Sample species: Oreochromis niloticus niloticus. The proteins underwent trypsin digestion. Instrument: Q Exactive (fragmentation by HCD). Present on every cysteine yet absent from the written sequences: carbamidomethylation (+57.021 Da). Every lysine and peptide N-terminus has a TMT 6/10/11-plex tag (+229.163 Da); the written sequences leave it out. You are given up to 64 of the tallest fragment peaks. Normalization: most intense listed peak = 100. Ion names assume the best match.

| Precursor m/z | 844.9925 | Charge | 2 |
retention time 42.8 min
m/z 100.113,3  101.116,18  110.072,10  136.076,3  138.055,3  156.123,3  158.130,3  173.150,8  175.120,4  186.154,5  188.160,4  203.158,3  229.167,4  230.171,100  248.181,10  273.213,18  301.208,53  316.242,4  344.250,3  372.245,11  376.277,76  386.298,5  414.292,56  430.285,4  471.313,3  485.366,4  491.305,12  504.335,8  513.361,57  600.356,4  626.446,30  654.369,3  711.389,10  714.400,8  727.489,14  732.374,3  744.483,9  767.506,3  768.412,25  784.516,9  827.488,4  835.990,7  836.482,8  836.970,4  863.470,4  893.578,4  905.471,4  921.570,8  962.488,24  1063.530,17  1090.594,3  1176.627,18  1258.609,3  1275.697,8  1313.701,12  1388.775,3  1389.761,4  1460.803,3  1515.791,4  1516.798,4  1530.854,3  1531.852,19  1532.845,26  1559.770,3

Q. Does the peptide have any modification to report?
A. No, none to report.

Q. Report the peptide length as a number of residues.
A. Peptide length = 12 residues.

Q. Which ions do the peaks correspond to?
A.
ion	m/z
whole tag	230.171
y1	376.277
b3	513.361
b2	414.292
b1	301.208
b4	626.446
y5	768.412
y7	962.488
a1	273.213
y9	1176.627
y8	1063.530
b5	727.489
y2	491.305
b11	1313.701
imm. H	110.072
y4	711.389
b6	784.516
y10	1275.697
precursor-NH3++	836.482
b7	921.570
precursor-H2O++	835.990
a2	386.298
a3	485.366
y6	905.471
a7	893.578
y11	1388.775
imm. Y	136.076
y3	654.369

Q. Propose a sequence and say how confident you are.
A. ALVLTGHGGYDK
Est. probability: 99%
Close rivals: -
Further peaks fit a co-eluting peptide: AAVENLTEEQK, charge 2, m/z 845.47; its peaks: b2 372.245, b3 471.313, y2 504.335, b4 600.356, b5 714.400, b6 827.488, y5 863.470, y7 1090.594